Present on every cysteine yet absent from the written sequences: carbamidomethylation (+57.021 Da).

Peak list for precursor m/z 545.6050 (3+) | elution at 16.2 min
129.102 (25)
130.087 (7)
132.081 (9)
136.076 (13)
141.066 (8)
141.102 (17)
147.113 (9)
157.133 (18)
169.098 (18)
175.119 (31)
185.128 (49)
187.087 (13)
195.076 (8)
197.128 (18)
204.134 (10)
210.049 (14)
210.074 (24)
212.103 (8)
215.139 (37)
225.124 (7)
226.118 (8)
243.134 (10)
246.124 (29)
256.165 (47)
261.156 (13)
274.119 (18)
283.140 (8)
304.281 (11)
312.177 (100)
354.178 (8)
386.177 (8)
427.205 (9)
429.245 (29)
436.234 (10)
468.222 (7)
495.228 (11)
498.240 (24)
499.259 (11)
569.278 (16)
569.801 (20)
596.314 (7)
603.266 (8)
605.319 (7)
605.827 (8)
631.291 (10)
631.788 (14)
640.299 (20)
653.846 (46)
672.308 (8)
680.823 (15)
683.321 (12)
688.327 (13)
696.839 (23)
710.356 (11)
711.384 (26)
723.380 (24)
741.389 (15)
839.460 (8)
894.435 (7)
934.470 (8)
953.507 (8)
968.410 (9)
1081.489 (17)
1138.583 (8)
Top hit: ELINRDPNNAADHR
Estimated probability: 99%
PTMs: none
Formula: C66H107N25O24
Precursor error: +0.7 ppm
Bond coverage: 9 of 13
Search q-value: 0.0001
Protein: Corepressor complex CRC230 (TGGT1_305340, S7VWG3)
Residues: 1220-1233
Taxon: Toxoplasma gondii
Neutral mass: 1633.793 Da
Order taken from the database: E1-L2, N4-D6, P7-N8
Peaks accounted for: 312.177: y2, 215.139: a2, 175.119: y1, 723.380: b6-H2O, 498.240: y4, 696.839: y12 2+, 640.299: y11 2+, 569.278: y5, 741.389: b6, 631.788: y11-NH3 2+, 688.327: y12-NH3 2+, 683.321: y6, 499.259: int INRD, 631.291: y11-H2O 2+, 243.134: b2, 427.205: y3, 934.470: b8-H2O, 386.177: int NRD, 225.124: b2-H2O, 468.222: int PNNAA

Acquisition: The sample was sourced from Toxoplasma gondii GT1. Sample conditions: material: tachyzoites. Protease used: trypsin. The instrument in this experiment was Q Exactive.